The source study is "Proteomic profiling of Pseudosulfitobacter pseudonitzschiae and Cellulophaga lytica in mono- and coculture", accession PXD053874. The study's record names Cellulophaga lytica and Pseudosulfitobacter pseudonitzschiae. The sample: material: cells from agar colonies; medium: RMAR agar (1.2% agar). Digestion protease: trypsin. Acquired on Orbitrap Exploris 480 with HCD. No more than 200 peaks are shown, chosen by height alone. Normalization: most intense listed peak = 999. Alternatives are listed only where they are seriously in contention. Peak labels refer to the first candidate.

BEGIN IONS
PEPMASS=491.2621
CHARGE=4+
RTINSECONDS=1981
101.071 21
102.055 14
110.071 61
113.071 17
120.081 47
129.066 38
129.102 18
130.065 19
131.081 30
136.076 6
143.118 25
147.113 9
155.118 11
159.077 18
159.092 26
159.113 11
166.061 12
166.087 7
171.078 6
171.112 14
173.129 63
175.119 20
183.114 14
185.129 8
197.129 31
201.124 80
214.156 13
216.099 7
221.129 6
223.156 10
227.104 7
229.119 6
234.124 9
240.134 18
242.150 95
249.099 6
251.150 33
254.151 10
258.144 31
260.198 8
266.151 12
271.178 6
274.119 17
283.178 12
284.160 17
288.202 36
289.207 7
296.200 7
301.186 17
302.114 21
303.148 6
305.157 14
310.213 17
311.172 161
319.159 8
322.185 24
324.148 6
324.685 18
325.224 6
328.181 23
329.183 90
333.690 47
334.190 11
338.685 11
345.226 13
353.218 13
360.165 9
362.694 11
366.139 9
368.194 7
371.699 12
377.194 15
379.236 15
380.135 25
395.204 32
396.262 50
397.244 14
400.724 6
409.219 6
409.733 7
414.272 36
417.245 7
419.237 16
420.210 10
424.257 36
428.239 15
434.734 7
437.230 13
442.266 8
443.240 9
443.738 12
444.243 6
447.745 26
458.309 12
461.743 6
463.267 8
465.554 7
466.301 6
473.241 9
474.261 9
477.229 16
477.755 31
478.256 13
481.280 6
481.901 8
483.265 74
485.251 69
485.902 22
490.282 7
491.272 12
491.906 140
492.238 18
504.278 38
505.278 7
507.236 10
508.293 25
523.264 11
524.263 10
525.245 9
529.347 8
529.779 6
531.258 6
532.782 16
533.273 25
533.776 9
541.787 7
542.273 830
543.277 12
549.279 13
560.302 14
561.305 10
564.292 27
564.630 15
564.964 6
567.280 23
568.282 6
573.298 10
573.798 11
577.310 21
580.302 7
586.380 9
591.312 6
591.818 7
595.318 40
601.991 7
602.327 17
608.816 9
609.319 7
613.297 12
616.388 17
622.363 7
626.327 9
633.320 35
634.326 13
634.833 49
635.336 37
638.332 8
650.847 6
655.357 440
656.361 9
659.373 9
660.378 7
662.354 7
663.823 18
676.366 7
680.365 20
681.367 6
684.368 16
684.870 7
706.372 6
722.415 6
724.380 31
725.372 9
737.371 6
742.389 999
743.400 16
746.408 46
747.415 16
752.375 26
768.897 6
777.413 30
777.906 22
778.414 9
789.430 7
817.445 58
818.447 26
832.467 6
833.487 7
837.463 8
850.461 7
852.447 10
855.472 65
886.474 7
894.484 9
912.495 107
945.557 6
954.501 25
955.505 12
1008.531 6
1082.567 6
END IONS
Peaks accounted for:
- 175.119: y1
- 288.202: y2
- 417.245: y3
- 504.278: y4
- 633.320: y5
- 746.408: y6
- 817.445: y7
- 954.501: y8
- 477.755: y8^2+
- 1082.567: y9
- 541.787: y9^2+
- 591.312: y10^2+
- 634.833: y11^2+
- 684.368: y12^2+
- 777.413: y13^2+
- 564.292: y14^3+
- 601.991: y15^3+
- 159.077: b2
- 409.219: b4
- 1008.531: b9
- 573.298: b10^2+
- 608.816: b11^2+
- 271.178: y2-17
- 532.782: y9-18^2+
- 533.273: y9-17^2+
- 626.327: y11-17^2+
- 768.897: y13-17^2+
- 254.151: b3-18
- 338.685: b6-18^2+
- 131.081: a2
- 101.071: imm(Q)
- 102.055: imm(E)
- 110.071: imm(H)
- 159.092: imm(W)
- 289.207: y2 M+1
- 478.256: y8^2+ M+1
- 505.278: y4 M+1
- 533.776: y9-17^2+ M+1
- 564.630: y14^3+ M+1
- 564.964: y14^3+ M+2
- 573.798: b10^2+ M+1
- 591.818: y10^2+ M+1
- 609.319: b11^2+ M+1
- 634.326: y5 M+1
- 635.336: y11^2+ M+1
- 684.870: y12^2+ M+1
- 747.415: y6 M+1
- 818.447: y7 M+1
- 955.505: y8 M+1
Candidates, best first:
  GTLHWVSVQHAIESEIR (90%)
Modified residues: none
Chemical formula: C87H136N26O26
Mass error: +3.8 ppm
Cleavages seen: 15 of 16
Source protein: Glutamine--tRNA ligase (Celly_1323, F0RHA9)